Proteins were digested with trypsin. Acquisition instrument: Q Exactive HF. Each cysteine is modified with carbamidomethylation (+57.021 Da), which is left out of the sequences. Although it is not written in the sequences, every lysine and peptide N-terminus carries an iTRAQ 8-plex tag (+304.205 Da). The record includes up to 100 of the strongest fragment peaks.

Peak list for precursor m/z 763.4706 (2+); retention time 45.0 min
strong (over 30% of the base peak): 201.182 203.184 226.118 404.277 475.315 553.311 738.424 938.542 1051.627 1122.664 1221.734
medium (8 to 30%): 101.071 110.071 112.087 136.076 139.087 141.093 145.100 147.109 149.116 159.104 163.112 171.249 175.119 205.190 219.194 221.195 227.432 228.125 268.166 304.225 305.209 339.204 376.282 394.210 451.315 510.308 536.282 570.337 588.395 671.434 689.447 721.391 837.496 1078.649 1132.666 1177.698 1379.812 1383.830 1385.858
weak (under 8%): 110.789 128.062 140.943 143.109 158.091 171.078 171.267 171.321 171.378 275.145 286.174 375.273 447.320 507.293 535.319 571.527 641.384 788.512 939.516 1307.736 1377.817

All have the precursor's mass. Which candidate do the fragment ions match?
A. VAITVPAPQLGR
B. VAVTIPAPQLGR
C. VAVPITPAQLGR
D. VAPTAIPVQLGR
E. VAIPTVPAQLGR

A - VAITVPAPQLGR. Matched fragment ions of the b and y series: 13 for A, 9 for B, 7 for C, 5 for D and 8 for E.

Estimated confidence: secure, 99%
Marked peaks: y11 = 1122.66, b1 = 404.28, y7 = 738.42, y9 = 938.54, b2 = 475.32, internal PQ = 226.12, y5-NH3 = 553.31, y10 = 1051.63, y1 = 175.12, y7-NH3 = 721.39, y8 = 837.50, y5 = 570.34, b4-H2O = 671.43, internal PQL = 339.20, b3 = 588.40, b4 = 689.45, a1 = 376.28, immonium Q = 101.07, internal PAPQ = 394.21, internal VPA = 268.17, immonium R-NH3 = 112.09, y1-NH3 = 158.09, b5 = 788.51, internal PAPQL = 507.29, y6 = 641.38, a2 = 447.32, internal AIT = 286.17